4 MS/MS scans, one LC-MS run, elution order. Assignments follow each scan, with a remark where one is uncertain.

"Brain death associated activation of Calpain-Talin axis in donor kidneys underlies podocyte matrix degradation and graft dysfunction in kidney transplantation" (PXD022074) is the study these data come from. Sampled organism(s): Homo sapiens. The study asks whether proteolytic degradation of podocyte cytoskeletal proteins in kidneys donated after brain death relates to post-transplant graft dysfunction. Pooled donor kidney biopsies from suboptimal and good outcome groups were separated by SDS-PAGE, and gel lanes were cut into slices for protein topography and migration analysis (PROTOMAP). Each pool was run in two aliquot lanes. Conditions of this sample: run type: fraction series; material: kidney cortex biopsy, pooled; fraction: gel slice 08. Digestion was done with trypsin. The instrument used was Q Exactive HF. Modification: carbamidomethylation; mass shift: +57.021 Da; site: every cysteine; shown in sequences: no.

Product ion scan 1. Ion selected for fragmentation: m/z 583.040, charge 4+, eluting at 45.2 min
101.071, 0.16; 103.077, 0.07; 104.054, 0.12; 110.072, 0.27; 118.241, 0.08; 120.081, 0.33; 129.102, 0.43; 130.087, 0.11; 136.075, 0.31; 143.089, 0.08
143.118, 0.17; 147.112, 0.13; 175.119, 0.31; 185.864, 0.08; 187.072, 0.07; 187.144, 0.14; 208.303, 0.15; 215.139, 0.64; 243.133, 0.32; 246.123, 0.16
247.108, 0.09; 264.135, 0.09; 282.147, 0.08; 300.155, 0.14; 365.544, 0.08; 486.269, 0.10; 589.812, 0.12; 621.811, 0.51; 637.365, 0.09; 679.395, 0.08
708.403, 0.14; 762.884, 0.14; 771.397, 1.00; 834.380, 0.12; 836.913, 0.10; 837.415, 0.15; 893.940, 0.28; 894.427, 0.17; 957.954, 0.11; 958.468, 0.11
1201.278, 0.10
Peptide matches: {"IEGIQN(+0.98)MPNVRDHDASVYLR at M+1": "favoured, 70%", "IEGIQNMPNVRDHDASVYLR at M+2": "outside chance, 10%", "IEGIQ(+0.98)NMPNVRDHDASVYLR at M+1": "outside chance, 10%"}
A deamidated peptide is hard to tell from a heavier isotope of the unmodified one.
Observed mass: 2328.131 Da (M+1 peak)
Explained peaks (first sequence):
y1 175.119
y5 637.365
y6 708.403
y13²⁺ 771.397
y14²⁺ 836.913
y15²⁺ 894.427
b2 243.133
b3 300.155
y13-NH3²⁺ 762.884
b3-H2O 282.147
a2 215.139
int EG 187.072
Q immonium 101.071
M immonium 104.054
H immonium 110.072
Y immonium 136.075
y14²⁺ M+1 837.415

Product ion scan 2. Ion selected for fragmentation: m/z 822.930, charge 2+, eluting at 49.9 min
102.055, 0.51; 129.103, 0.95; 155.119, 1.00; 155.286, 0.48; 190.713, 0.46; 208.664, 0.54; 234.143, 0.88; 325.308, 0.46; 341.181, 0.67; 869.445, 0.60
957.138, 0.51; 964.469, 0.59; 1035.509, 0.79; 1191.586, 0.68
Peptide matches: no peptide assigned
Observed mass: 1643.845 Da

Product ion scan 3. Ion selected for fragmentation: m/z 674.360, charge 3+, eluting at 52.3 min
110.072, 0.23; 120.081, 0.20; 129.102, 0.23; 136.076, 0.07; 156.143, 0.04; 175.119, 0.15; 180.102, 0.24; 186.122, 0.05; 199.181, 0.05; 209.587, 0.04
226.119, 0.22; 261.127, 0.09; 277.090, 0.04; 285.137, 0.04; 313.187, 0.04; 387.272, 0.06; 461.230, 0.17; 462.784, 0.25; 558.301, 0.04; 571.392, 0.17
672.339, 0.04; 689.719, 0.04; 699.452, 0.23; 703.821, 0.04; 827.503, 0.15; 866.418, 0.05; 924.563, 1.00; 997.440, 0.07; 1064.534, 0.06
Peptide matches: {"IM(+15.99)ESFKNMVPQQALVIR at M+1": "probable, 95%"}
Cleavages seen: 8 of 16; Observed mass: 2020.058 Da (M+1 peak)
Explained peaks:
y1 175.119
y3 387.272
y5 571.392
y6 699.452
y7 827.503
y8 924.563
y8²⁺ 462.784
b2 261.127
b8 997.440
int PQ 226.119
int QAL 313.187
F immonium 120.081

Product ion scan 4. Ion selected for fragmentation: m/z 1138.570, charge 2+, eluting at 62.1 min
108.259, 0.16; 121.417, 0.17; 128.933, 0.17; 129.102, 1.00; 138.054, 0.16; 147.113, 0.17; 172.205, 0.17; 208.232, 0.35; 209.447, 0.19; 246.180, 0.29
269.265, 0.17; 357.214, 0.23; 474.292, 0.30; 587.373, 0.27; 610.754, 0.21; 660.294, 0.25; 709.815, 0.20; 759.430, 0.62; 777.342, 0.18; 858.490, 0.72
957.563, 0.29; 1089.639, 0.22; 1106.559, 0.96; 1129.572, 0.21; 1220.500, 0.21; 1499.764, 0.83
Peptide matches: {"N(+0.98)GEKM(+15.99)SINAEEVVVGDLVEVK": "favoured, 80%", "none of these": "outside chance, 20%"}
Observed mass: 2275.125 Da
Explained peaks:
y1 147.113
y2 246.180
y4 474.292
y5 587.373
y7 759.430
y8 858.490
y9 957.563
b7 777.342
b11 1220.500
b11²⁺ 610.754
b12²⁺ 660.294
b13²⁺ 709.815
y1-H2O 129.102
y3-H2O 357.214
parent-H2O²⁺ 1129.572